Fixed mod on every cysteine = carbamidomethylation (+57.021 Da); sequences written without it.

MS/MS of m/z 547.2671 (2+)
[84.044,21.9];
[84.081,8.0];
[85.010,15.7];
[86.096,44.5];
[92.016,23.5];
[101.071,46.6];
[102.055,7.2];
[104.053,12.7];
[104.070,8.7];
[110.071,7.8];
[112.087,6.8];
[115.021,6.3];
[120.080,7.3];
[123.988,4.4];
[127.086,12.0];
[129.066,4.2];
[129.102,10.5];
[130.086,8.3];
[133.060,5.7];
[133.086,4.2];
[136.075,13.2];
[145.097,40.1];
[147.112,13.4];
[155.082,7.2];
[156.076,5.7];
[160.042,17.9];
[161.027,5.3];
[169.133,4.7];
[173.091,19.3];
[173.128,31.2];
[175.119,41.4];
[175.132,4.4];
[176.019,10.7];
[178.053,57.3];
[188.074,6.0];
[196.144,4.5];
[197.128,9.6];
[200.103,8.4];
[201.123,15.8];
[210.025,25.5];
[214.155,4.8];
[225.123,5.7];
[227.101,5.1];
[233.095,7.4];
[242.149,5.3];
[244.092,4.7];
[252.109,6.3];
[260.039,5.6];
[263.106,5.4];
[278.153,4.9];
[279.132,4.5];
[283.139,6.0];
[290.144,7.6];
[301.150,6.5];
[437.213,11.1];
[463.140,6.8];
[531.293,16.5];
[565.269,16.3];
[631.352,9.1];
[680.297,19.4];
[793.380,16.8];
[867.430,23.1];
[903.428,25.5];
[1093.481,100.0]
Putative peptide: TAQLDQFDR
ID confidence: 99%
Mods: none
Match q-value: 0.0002
From protein: cAMP-dependent protein kinase catalytic subunit alpha (Prkaca, P05132)
Location: 38-46
Neutral mass: 1092.520 Da
Specificity: one end was not made by the enzyme
Order taken from the database: T1-A2
Matched peaks:
175.119: y1
290.144: y2
437.213: y3
565.269: y4
283.139: y4^2
680.297: y5
793.380: y6
173.091: b2
301.150: b3
903.428: y7-H2O
155.082: b2-H2O
145.097: a2
84.044: imm Q-NH3
86.096: imm L/I
101.071: imm Q
112.087: imm R-NH3
120.080: imm F

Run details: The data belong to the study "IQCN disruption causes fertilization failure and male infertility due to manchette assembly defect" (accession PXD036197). The sample was taken from Mus musculus. The sample: strain: C57BL/6J; material: testis; time: 8 weeks of age; extract: calmodulin immunoprecipitation eluate. Enzymatic digestion was performed using trypsin. Source instrument: Q Exactive HF. The software merged each recognised isotope cluster into one peak at charge 1.